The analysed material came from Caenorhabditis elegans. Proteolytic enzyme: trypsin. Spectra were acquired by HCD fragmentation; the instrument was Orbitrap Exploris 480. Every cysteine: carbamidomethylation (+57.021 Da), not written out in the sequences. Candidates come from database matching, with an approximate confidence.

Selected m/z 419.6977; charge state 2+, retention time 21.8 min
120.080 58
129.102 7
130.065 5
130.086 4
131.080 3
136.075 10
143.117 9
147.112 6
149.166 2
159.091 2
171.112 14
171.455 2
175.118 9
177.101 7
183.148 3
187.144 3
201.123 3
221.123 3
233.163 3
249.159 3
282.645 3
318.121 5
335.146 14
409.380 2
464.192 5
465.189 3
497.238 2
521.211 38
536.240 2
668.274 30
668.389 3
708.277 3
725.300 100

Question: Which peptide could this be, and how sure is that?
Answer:
  IGFGECR	0.99

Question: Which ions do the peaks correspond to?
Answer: 120.080 immonium F, 143.117 a2+, 171.112 b2+, 175.118 y1+, 318.121 y2-NH3+, 335.146 y2+, 464.192 y3+, 521.211 y4+, 668.274 y5+, 708.277 y6-NH3+, 725.300 y6+